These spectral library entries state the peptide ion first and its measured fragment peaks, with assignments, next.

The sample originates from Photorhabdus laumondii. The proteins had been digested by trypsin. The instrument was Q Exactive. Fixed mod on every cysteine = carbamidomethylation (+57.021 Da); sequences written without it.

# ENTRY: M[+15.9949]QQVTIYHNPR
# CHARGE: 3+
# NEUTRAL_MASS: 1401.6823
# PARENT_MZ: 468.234
#|MZ|intensity|annotation
1|101.072|282|Imm-Q
2|102.056|186|
3|110.072|693|Imm-H
4|115.087|93|
5|120.081|134|
6|129.066|185|
7|129.103|451|
8|130.087|177|
9|131.082|101|
10|136.076|773|Imm-Y
11|143.118|225|
12|147.077|335|
13|147.113|215|
14|157.061|154|
15|165.069|491|
16|171.113|224|
17|175.072|229|
18|175.119|168|y1
19|183.113|143|internal-VT-18
20|185.165|712|
21|187.144|212|
22|200.140|151|
23|201.124|99|internal-VT
24|212.103|130|b2-64
25|213.160|143|
26|240.097|143|
27|252.110|93|internal-HN
28|261.156|116|
29|262.140|447|y4(2+)
30|272.172|414|y2
31|276.101|227|b2
32|278.078|133|
33|295.105|96|
34|301.129|90|internal-YH
35|343.672|491|y5(2+)
36|370.862|148|
37|386.215|604|y3
38|400.214|266|y6(2+)
39|404.160|116|b3
40|422.205|106|
41|426.204|94|
42|435.224|112|
43|441.229|107|
44|446.902|323|precursor-64(3+)
45|450.738|563|y7(2+)
46|456.555|120|
47|500.275|355|y8(2+)
48|508.590|146|
49|523.274|1000|y4
50|555.297|229|y9-18(2+)
51|555.791|379|y9-17(2+)
52|586.265|105|b5-18
53|619.323|123|y10-18(2+)
54|619.818|364|y10-17(2+)
55|633.320|96|
56|686.338|998|y5
57|706.354|175|
58|713.862|93|
59|741.872|162|
60|799.423|286|y6
61|900.470|420|y7
62|912.474|122|
63|999.538|92|y8
64|1059.549|108|
Reliability: 0.99

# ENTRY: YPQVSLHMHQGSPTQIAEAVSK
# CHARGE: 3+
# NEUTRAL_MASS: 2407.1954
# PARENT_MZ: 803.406
#|MZ|intensity|annotation
1|216.135|144|y2-18
2|226.119|542|internal-PQ
3|233.129|484|a2
4|234.146|685|y2
5|261.123|309|b2
6|325.187|249|internal-PQV
7|333.213|210|y3
8|389.183|279|b3
9|404.251|308|y4
10|460.255|157|a4
11|488.251|234|b4
12|522.291|280|y10(2+)
13|529.764|195|
14|533.284|247|
15|547.266|134|b9(2+)
16|592.786|118|
17|601.789|174|
18|604.331|398|y6
19|611.297|192|b10(2+)
20|639.804|118|b11(2+)
21|640.317|129|b11(2+)+i
22|674.316|155|b12-18(2+)
23|674.819|178|b12-18(2+)+i
24|683.321|238|b12(2+)
25|705.354|105|
26|711.028|181|
27|711.364|261|
28|717.421|213|y7
29|726.876|274|y14(2+)
30|737.375|125|
31|743.051|167|
32|743.381|292|
33|749.052|1000|y21(3+)
34|764.872|160|
35|792.393|131|y15(2+)
36|793.403|149|
37|794.912|221|
38|797.408|196|precursor-18(3+)
39|825.425|144|b7
40|833.409|118|
41|845.475|160|y8
42|846.397|310|b15(2+)
43|860.925|290|y16(2+)
44|902.947|179|b16(2+)
45|917.469|119|y17(2+)
46|938.461|186|b17(2+)
47|946.526|139|y9
48|956.473|164|b8
49|957.472|210|
50|960.984|595|y18(2+)
51|1002.989|231|b18(2+)
52|1010.520|641|y19(2+)
53|1038.505|141|b19(2+)
54|1043.574|791|y10
55|1065.544|190|y20-18(2+)
56|1066.038|473|y20-17(2+)
57|1074.549|459|y20(2+)
58|1093.526|168|b9
59|1123.072|192|y21(2+)
60|1130.603|170|y11
61|1187.629|565|y12
62|1298.662|134|y13-17
63|1315.689|165|y13
64|1452.751|130|y14
Reliability: 0.99

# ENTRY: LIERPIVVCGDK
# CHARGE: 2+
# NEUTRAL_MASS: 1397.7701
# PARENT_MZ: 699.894
#|MZ|intensity|annotation
1|101.072|572|
2|110.072|81|
3|129.103|308|y1-18
4|130.087|179|y1-17
5|133.044|84|Imm-C(cam)
6|136.076|124|
7|147.113|342|y1
8|175.119|169|
9|199.181|286|a2
10|200.140|86|
11|213.160|164|
12|214.119|235|
13|227.176|256|b2
14|228.135|158|
15|233.165|95|
16|242.150|115|
17|243.110|177|
18|243.135|99|
19|246.182|148|
20|247.104|110|
21|261.160|138|
22|262.140|143|y2
23|319.162|258|y3
24|325.151|125|
25|326.244|118|
26|333.086|101|internal-CGD
27|341.219|76|
28|342.174|316|
29|346.173|368|
30|355.234|1000|
31|357.215|78|
32|375.224|101|
33|402.247|131|
34|426.310|108|
35|438.237|75|
36|441.274|91|
37|454.303|200|
38|455.289|314|
39|456.218|118|
40|474.231|269|
41|479.193|356|y4
42|488.309|181|
43|511.326|84|
44|512.321|103|b4
45|517.274|186|
46|522.289|86|y9(2+)
47|554.358|79|
48|568.349|77|
49|578.261|165|y5
50|584.810|98|
51|616.345|163|
52|682.391|86|
53|744.401|120|
54|805.871|76|
55|821.527|269|b7
56|858.445|221|
57|887.468|124|y8
58|892.600|135|a8
59|920.595|304|b8
60|945.476|721|
61|1058.561|292|
62|1080.627|103|b9
63|1186.621|126|
64|1252.677|219|b11
Reliability: 0.99

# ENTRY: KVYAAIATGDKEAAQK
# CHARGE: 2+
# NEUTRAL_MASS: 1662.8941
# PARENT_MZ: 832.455
#|MZ|intensity|annotation
1|129.103|643|y1-18
2|147.113|109|y1
3|155.118|155|
4|183.149|68|
5|200.176|67|a2
6|210.160|53|b2-18
7|228.171|95|b2
8|235.109|48|internal-YA
9|247.144|130|
10|257.161|67|y2-18
11|258.145|117|y2-17
12|275.172|167|y2
13|288.204|65|
14|306.145|138|internal-YAA
15|334.176|48|internal-VYA
16|346.209|144|y3
17|363.240|52|a3
18|373.225|77|b3-18
19|391.234|204|b3
20|405.215|51|internal-VYAA
21|417.246|219|y4
22|419.230|124|internal-YAAI
23|434.279|89|a4
24|462.271|232|b4
25|490.261|45|
26|505.314|161|a5
27|533.309|390|b5
28|546.291|90|y5
29|618.399|181|a6
30|637.342|66|y13(2+)
31|646.393|513|b6
32|673.312|74|
33|674.386|210|y6
34|689.432|54|a7
35|695.377|48|b14(2+)
36|709.872|49|y14-18(2+)
37|710.366|51|y14-17(2+)
38|717.430|253|b7
39|718.873|578|y14(2+)
40|731.847|47|
41|744.358|64|
42|759.406|124|b15(2+)
43|768.409|219|y15(2+)
44|789.409|59|y7
45|801.366|59|
46|818.480|131|b8
47|823.450|228|precursor-18(2+)
48|823.949|383|precursor-17(2+)
49|846.431|331|y8
50|857.441|54|
51|872.411|84|
52|947.480|512|y9
53|990.523|100|b10
54|1000.500|74|y10-18
55|1018.517|1000|y10
56|1131.603|536|y11
57|1202.639|445|y12
58|1247.676|71|b12
59|1273.676|309|y13
60|1318.702|101|b13
61|1389.741|147|b14
62|1436.739|302|y14
63|1535.812|52|y15
64|1536.813|66|y15+i
Reliability: 0.99

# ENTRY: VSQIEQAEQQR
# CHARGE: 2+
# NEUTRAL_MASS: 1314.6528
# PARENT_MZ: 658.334
#|MZ|intensity|annotation
1|101.072|761|Imm-Q
2|102.056|38|Imm-E
3|105.066|45|
4|110.072|34|
5|129.066|67|
6|129.103|46|
7|141.103|29|
8|159.113|90|a2
9|169.097|51|b2-18
10|175.119|165|y1
11|181.061|24|
12|187.108|85|b2
13|196.145|26|
14|197.129|76|
15|198.088|35|internal-SQ-18
16|214.155|100|internal-QI-28
17|215.139|33|internal-IE-28
18|216.098|276|internal-SQ
19|225.124|34|internal-IE-18
20|240.098|32|internal-EQ-18
21|242.150|64|internal-QI
22|243.134|50|internal-IE
23|258.109|36|internal-EQ
24|297.156|393|b3-18
25|303.178|114|y2
26|315.167|303|b3
27|329.182|89|internal-SQI
28|353.183|25|internal-QIE-18
29|354.165|33|
30|371.192|79|internal-QIE
31|400.256|56|a4
32|404.225|26|
33|414.210|26|y3-17
34|428.251|81|b4
35|431.237|206|y3
36|458.226|48|internal-SQIE
37|473.247|31|
38|482.225|26|
39|536.747|29|
40|547.770|35|
41|553.262|32|
42|556.279|227|y9-18(2+)
43|557.293|30|b5
44|560.279|255|y4
45|565.283|24|y9(2+)
46|614.291|24|y5-17
47|631.317|417|y5
48|648.804|44|
49|649.308|45|
50|741.365|49|y6-18
51|742.351|85|y6-17
52|759.375|497|y6
53|786.354|31|
54|828.883|26|
55|853.381|31|
56|870.408|77|y7-18
57|871.399|84|y7-17
58|888.418|1000|y7
59|984.478|42|y8-17
60|1001.502|545|y8
61|1112.534|52|y9-17
62|1129.557|73|y9
63|1199.577|24|y10-17
64|1216.596|66|y10
Reliability: 0.99